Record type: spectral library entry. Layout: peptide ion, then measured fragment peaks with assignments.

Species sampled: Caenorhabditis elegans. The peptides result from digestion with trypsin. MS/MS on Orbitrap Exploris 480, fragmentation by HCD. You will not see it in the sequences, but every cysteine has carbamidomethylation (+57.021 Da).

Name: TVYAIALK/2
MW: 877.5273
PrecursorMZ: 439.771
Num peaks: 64
120.0801 10
128.1063 4
129.1014 12 y1-H2O
130.0853 3 y1-NH3
136.0750 12 Imm-Y
143.1175 1
147.1119 9 y1
155.1164 2
157.1325 3 internal-AI-CO
173.1275 100 a2
175.1181 4
183.1479 5
185.1270 2 internal-AI
185.1624 2
197.1275 3
199.1795 6
201.1223 21 b2
207.1115 3 internal-YA-CO
211.1427 2
215.1383 3
219.1115 2
219.1478 1
227.1745 1
235.1072 6 internal-YA
242.1839 1 y2-H2O
244.0909 1
256.1636 5 internal-AIA
260.1957 8 y2
276.1644 1
282.1467 1
283.1752 3
303.1694 2
331.2322 10 y3
341.2542 2
348.1896 10 internal-YAI
369.2511 2 internal-AIAL
391.2321 2
405.2307 3
419.2270 13 internal-YAIA
435.2247 1 b4
444.3145 6 y4
450.2460 1
467.2512 2
468.2899 2
504.3164 2
515.3536 8 y5
564.2887 2
565.3390 5
566.2787 2
586.3007 2
586.7957 2
587.2985 2
589.3082 6
596.3024 2
599.3228 3
651.8496 2
653.3063 9
678.4154 46 y6
702.3962 2
704.3661 4
766.3945 3
777.4879 2 y7
809.4559 4
817.4507 3
Confidence in the match: near certain

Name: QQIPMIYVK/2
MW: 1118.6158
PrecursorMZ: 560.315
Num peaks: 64
120.0802 100
129.1017 63 y1-H2O
130.0640 11
130.0855 26 y1-NH3
136.0752 47 Imm-Y
141.1017 20
143.1176 25
147.1124 46 y1
155.0806 25
159.0917 22
171.1124 14
175.1180 23
185.1635 38
199.1064 11
199.1795 26
200.1392 17
201.1217 18
212.1024 12
213.1588 14
227.1752 15
228.1343 13
238.1173 15
239.1134 15 b2-H2O
240.0973 23 b2-NH3
255.1437 76
257.1249 11 b2
342.1832 17 internal-IPM
352.1994 13 b3-H2O
368.2279 13
375.7139 24 y6++
393.2263 21
406.2037 22
409.2447 16 y3
422.7361 11
454.7378 11
458.7428 34
493.2385 14
505.2472 17 internal-PMIY
543.2775 14
551.3073 39 precursor-H2O++
580.2696 14
604.3080 14
606.3034 17
624.3321 12
631.3487 27
650.3170 12
651.3060 17
693.3549 15
694.4074 16
723.4051 34
745.4222 11
749.3878 11
750.4155 90 y6
761.4269 52
785.4476 29
836.4777 13
856.4370 15 b7-H2O
863.5059 19 y7
864.4118 13
893.4785 23
906.4267 28
916.4818 16
964.4605 13
1021.4955 34
Confidence in the match: very likely